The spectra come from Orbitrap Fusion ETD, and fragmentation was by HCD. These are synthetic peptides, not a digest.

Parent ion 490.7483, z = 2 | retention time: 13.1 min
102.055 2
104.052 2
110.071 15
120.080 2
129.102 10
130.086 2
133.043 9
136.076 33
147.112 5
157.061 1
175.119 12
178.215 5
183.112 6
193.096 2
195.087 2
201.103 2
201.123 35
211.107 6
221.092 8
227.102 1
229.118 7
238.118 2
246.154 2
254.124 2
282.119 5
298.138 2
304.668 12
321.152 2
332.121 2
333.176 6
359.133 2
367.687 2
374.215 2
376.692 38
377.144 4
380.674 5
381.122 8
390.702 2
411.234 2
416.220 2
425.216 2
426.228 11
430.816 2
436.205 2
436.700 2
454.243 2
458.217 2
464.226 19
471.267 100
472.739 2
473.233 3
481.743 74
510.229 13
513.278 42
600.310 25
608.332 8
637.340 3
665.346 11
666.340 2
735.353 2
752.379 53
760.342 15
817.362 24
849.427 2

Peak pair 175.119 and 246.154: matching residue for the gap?
The gap equals 71.035 and corresponds to alanine (A), which has a residue mass of 71.037.

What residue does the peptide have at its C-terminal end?
Arginine, R.

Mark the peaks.
a1 = 102.055, Imm-H = 110.071, y1 = 175.119, int GH = 195.087, a2 = 201.123, b2-18 = 211.107, b2 = 229.118, y2 = 246.154, int SGH = 282.119, b3-18 = 298.138, y5(2+) = 304.668, y6(2+) = 333.176, y7-18(2+) = 367.687, y3 = 374.215, y7(2+) = 376.692, y8(2+) = 426.228, y4-17 = 454.243, y4 = 471.267, prec-18(2+) = 481.743, b5 = 510.229, y5 = 608.332, y6 = 665.346, y6+i = 666.340, y7 = 752.379

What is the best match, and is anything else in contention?
EVSGHPQAR
Estimated probability: 0.99

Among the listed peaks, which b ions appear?
b2 and b5.

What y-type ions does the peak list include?
y1, y2, y3, y4, y5, y6, y7 and y8.

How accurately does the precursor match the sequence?
The calculated m/z comes out at 490.7490, for an error of -1.5 ppm.